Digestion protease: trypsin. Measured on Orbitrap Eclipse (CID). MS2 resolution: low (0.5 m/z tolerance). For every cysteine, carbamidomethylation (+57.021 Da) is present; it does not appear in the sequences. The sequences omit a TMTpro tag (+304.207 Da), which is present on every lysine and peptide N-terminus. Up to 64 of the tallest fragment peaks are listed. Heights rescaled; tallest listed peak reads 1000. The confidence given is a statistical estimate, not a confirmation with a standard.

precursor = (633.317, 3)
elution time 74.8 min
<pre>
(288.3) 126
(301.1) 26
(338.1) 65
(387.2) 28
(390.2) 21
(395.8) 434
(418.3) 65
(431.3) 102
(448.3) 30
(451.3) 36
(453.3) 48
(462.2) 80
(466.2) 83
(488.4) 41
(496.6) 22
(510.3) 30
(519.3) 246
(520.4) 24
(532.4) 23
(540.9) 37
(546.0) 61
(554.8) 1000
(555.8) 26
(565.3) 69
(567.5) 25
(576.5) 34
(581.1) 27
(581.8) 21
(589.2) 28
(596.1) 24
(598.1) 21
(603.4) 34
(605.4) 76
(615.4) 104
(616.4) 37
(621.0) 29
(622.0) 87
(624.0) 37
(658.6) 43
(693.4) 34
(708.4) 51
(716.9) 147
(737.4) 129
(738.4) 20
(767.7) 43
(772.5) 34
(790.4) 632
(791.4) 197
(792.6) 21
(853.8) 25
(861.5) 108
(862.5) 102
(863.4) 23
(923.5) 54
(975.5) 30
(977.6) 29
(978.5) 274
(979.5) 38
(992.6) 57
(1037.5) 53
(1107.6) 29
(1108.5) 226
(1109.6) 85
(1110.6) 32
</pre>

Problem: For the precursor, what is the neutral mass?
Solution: Subtract 1.00728 from the m/z and multiply the result by 3: 1896.929 Da.

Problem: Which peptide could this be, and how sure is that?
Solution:
1) WMDWNAPQVQYR, 99%

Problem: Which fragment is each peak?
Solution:
| m/z | ion |
|---|---|
| 554.8 | b6(2+) |
| 790.4 | y6 |
| 395.8 | y6(2+) |
| 519.3 | b5(2+) |
| 1108.5 | b6 |
| 791.4 | y6+i |
| 716.9 | b9(2+) |
| 737.4 | b3 |
| 861.5 | y7 |
| 431.3 | y7(2+) |
| 1109.6 | b6+i |
| 466.2 | y3 |
| 565.3 | y4 |
| 338.1 | y2 |
| 923.5 | b4 |
| 1037.5 | b5 |
| 488.4 | y8(2+) |
| 603.4 | b7(2+) |
| 693.4 | y5 |
| 975.5 | y8 |
| 738.4 | b3+i |

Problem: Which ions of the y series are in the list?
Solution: y2, y3, y4, y5, y6, y7 and y8.